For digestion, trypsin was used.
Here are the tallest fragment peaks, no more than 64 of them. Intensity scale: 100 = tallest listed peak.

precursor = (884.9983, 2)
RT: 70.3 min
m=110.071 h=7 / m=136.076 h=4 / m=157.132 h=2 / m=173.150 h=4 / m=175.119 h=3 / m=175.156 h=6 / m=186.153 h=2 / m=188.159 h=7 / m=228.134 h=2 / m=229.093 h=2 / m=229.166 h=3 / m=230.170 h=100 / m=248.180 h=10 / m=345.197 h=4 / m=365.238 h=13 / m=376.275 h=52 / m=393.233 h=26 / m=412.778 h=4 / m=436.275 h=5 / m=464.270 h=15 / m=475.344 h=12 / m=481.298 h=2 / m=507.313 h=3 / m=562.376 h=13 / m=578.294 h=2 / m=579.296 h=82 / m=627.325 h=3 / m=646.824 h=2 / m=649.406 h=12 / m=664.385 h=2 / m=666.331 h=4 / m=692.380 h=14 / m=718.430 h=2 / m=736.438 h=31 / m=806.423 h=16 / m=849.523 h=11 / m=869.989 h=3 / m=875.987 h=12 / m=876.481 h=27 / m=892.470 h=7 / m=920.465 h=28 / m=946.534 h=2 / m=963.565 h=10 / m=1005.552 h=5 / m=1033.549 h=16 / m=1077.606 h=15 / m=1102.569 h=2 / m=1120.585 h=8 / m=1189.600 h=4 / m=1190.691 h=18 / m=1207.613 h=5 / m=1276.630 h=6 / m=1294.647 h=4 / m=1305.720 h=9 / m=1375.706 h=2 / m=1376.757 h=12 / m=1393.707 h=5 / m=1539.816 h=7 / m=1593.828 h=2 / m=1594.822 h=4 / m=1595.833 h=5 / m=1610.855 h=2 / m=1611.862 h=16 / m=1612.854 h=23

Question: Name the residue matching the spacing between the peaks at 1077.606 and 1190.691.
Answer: Subtraction gives 113.085, which matches the residue mass of leucine or isoleucine (L/I) (113.084).

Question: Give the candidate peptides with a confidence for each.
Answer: [TMT6plex]-YADINNISSSVK[TMT6plex], probability 99%

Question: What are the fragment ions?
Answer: imm Y at 136.076 | int. IN at 228.134 | int. NN at 229.093 | intact tag at 230.170 | a1 at 365.238 | y1 at 376.275 | b1 at 393.233 | a2 at 436.275 | b2 at 464.270 | y2 at 475.344 | y3 at 562.376 | b3 at 579.296 | y4 at 649.406 | a4 at 664.385 | b4 at 692.380 | y5-H2O at 718.430 | y5 at 736.438 | b5 at 806.423 | y6 at 849.523 | parent-H2O(2+) at 875.987 | parent-NH3(2+) at 876.481 | a6 at 892.470 | b6 at 920.465 | y7-NH3 at 946.534 | y7 at 963.565 | a7 at 1005.552 | b7 at 1033.549 | y8 at 1077.606 | b8-H2O at 1102.569 | b8 at 1120.585 | b9-H2O at 1189.600 | y9 at 1190.691 | b9 at 1207.613 | b10-H2O at 1276.630 | b10 at 1294.647 | y10 at 1305.720 | b11-H2O at 1375.706 | y11 at 1376.757 | b11 at 1393.707

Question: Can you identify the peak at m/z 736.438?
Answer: That's y5 at m/z 736.438, in other words the last 5 residues (SSSVK), charge 1+.

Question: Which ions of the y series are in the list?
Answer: y1, y2, y3, y4, y5, y6, y7, y8, y9, y10 and y11.

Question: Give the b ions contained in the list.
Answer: b1, b2, b3, b4, b5, b6, b7, b8, b9, b10 and b11.

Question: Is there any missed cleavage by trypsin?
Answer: None were missed.